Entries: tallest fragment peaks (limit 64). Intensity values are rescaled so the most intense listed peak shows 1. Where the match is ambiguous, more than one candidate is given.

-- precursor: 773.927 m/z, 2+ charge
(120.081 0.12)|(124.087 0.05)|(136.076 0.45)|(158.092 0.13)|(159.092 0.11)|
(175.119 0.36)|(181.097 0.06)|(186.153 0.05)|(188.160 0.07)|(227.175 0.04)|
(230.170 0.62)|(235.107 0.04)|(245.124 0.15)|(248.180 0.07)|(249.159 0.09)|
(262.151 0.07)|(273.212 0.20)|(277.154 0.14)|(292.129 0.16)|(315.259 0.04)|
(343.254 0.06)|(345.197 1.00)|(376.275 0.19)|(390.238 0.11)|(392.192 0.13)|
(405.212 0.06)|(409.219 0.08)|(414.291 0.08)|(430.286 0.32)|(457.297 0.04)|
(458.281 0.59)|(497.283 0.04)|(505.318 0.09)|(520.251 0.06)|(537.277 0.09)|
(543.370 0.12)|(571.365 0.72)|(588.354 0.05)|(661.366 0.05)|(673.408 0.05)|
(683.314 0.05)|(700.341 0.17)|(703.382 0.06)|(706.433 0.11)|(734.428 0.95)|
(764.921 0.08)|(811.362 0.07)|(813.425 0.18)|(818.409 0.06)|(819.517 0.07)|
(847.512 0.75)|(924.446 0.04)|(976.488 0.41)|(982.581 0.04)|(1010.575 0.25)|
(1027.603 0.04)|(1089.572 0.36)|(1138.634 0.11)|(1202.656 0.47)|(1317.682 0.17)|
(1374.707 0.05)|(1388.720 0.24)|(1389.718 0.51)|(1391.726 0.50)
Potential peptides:
  (+229.16)-DIIYLYQFSR: 0.99
Cleavages seen: 9 of 9
Taxon: Drosophila melanogaster
Labelled peaks:
- 175.119: y(1) +R
- 262.151: y(2) +S
- 409.219: y(3) +F
- 537.277: y(4) +Q
- 700.341: y(5) +Y
- 813.425: y(6) +L
- 976.488: y(7) +Y
- 1089.572: y(8) +I
- 1202.656: y(9) +I
- 345.197: b(1) +(+229.16)-D
- 458.281: b(2) +I
- 571.365: b(3) +I
- 734.428: b(4) +Y
- 847.512: b(5) +L
- 1010.575: b(6) +Y
- 1138.634: b(7) +Q
- 158.092: y(1)-17
- 245.124: y(2)-17
- 392.192: y(3)-17
- 520.251: y(4)-17
- 683.314: y(5)-17
- 430.286: a(2)
- 543.370: a(3)
- 706.433: a(4)
- 819.517: a(5)
- 982.581: a(6)
- 764.921: precursor-18(2+)
- 227.175: int. II
- 235.107: int. FS
- 249.159: int. IY-28
- 277.154: int. IY
- 292.129: int. YQ
- 390.238: int. IIY
- 405.212: int. LYQ
- 120.081: imm F
- 136.076: imm Y
- 230.170: tag ion

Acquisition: The sample was obtained from Drosophila melanogaster. Recorded for this sample: run type: fraction series; strain: w1118; material: thorax (skeletal muscle), male; mixed conditions: age 1 week and 8 weeks; fraction: 6. The sample was digested using trypsin. The instrument was Orbitrap Fusion, and the fragmentation method was HCD.